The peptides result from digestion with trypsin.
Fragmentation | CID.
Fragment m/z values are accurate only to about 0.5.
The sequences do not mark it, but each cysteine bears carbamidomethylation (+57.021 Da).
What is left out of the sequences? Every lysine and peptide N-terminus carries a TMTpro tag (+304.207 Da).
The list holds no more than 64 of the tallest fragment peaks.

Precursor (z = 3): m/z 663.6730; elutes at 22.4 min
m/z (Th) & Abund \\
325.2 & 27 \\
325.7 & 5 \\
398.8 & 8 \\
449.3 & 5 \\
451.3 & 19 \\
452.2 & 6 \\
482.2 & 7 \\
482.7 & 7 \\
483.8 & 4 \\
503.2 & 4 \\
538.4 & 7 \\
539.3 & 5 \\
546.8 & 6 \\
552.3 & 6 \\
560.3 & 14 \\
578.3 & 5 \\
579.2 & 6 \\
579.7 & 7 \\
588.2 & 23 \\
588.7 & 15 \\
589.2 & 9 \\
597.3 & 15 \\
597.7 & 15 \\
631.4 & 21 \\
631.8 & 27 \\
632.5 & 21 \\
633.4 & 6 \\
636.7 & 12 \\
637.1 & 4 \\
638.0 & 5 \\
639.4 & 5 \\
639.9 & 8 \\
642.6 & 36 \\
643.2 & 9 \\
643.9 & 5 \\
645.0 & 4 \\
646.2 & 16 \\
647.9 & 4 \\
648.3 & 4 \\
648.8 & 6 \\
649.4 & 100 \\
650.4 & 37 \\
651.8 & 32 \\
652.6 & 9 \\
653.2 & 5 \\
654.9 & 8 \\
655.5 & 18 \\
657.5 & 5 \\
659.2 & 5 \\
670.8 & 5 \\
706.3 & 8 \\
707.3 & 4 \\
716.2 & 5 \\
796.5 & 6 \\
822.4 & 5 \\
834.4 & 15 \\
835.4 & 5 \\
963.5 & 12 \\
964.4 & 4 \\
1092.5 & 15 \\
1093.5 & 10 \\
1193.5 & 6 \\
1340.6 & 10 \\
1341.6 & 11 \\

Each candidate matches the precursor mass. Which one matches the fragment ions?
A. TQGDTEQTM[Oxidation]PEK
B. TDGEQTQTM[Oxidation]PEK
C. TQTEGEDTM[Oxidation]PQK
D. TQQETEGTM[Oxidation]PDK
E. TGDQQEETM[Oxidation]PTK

The answer is E.

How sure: 0.99
Explained peaks: y3 at 649.4; y3 iso1 at 650.4; y8++ at 642.6; y3++ at 325.2; b8-H2O++ at 588.2; y3-H2O at 631.4; y1 at 451.3; b5 at 834.4; b8++ at 597.3; b7 at 1092.5; b3-H2O at 560.3; b6 at 963.5; b7 iso1 at 1093.5; b9 at 1340.6; b4 or y9++ at 706.3; y4++ at 398.8; b6++ at 482.2; y2 at 552.3; b7++ at 546.8; y1 iso1 at 452.2; b8 at 1193.5; y4 at 796.5; b5 iso1 at 835.4; b9++ at 670.8; y5++ at 449.3; b6 iso1 at 964.4